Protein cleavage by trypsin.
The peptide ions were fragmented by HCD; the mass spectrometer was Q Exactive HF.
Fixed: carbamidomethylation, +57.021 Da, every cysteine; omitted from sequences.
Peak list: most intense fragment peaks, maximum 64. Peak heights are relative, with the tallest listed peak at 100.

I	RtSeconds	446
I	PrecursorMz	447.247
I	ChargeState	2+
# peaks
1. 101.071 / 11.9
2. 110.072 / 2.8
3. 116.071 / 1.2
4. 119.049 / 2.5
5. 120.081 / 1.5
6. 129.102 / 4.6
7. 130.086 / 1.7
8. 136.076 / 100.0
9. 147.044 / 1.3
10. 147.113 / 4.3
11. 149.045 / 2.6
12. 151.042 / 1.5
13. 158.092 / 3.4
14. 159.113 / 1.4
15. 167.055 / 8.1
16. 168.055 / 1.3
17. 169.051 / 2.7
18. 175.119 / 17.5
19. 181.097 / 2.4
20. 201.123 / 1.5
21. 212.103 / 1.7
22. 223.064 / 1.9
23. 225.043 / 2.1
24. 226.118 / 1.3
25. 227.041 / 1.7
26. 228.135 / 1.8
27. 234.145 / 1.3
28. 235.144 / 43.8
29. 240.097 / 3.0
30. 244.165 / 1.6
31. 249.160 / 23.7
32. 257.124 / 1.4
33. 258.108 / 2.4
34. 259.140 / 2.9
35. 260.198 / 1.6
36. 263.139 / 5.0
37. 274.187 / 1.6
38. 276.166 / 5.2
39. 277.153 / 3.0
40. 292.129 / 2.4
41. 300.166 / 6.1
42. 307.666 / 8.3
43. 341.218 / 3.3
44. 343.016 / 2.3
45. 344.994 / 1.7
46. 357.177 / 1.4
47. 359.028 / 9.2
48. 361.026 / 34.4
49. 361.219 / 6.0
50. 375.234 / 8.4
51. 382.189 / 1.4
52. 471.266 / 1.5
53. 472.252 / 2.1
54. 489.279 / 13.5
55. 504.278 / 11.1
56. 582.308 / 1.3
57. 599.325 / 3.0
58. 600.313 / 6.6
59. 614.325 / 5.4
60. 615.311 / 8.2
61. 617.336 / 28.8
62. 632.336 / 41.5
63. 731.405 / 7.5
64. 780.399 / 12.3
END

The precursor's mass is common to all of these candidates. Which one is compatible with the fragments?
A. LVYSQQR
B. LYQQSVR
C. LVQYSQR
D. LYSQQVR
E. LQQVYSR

Selected: B, LYQQSVR. Matched b and y ions: 2 for A, 7 for B, 4 for C, 5 for D and 3 for E.

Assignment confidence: confident
Explained peaks:
* 101.071 = Q immonium
* 136.076 = Y immonium
* 158.092 = y1-NH3
* 175.119 = y1
* 249.160 = a2
* 257.124 = int QQ
* 274.187 = y2
* 277.153 = b2
* 292.129 = int YQ
* 300.166 = y5-H2O^2+
* 361.219 = y3
* 382.189 = y6-NH3^2+
* 471.266 = y4-H2O
* 472.252 = y4-NH3
* 489.279 = y4
* 599.325 = y5-H2O
* 600.313 = y5-NH3
* 617.336 = y5
* 780.399 = y6
Further peaks fit a co-eluting peptide: YVQEVTR/2 at m/z 447.74, with b2 263.139, y2 276.166, y3 375.234, y4 504.278, y5 632.336, y6 731.405